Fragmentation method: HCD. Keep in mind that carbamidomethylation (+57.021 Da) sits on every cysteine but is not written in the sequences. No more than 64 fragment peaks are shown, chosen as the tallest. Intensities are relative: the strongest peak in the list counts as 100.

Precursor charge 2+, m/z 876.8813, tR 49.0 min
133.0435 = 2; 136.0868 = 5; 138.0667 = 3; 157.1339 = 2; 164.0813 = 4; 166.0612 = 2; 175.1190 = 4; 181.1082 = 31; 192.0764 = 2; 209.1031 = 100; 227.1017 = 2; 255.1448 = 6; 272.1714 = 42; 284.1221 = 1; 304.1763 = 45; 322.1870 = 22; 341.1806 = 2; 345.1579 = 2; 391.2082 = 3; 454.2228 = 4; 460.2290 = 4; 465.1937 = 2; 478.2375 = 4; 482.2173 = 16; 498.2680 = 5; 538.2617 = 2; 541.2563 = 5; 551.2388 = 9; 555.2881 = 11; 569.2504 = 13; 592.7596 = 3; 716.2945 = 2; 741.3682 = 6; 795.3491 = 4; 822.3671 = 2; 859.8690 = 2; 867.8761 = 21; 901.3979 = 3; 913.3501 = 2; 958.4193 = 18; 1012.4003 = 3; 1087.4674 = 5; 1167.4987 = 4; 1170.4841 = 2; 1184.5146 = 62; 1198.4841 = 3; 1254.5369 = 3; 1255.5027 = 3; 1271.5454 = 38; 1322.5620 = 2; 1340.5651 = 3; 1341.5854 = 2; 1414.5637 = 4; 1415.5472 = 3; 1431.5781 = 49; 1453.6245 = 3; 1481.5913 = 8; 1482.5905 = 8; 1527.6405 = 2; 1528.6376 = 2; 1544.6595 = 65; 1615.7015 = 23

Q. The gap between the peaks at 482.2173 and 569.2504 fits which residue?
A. They sit 87.0331 apart, and that matches serine (S) (residue mass 87.0320).

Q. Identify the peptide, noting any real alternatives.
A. {"HALCSPEGCWGPEPR": "99%"}

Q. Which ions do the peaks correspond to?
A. imm. C(cam) at 133.0435, y1 at 175.1190, a2 at 181.1082, b2 at 209.1031, int PE at 227.1017, y2-NH3 at 255.1448, y2 at 272.1714, int PEG at 284.1221, b3-H2O at 304.1763, b3 at 322.1870, int ALC at 345.1579, a4 at 454.2228, b4 at 482.2173, y4 at 498.2680, y5-NH3 at 538.2617, a5 at 541.2563, b5-H2O at 551.2388, y5 at 555.2881, b5 at 569.2504, y10²⁺ at 592.7596, y12²⁺ at 716.2945, y6 at 741.3682, b7 at 795.3491, prec-H2O²⁺ at 867.8761, y7 at 901.3979, y8 at 958.4193, b9 at 1012.4003, y9 at 1087.4674, y10-NH3 at 1167.4987, a10 at 1170.4841, y10 at 1184.5146, b10 at 1198.4841, b11 at 1255.5027, y11 at 1271.5454, y12-NH3 at 1414.5637, y12 at 1431.5781, b13 at 1481.5913, b13 13C at 1482.5905, y13-NH3 at 1527.6405, y13-NH3 13C at 1528.6376, y13 at 1544.6595, y14 at 1615.7015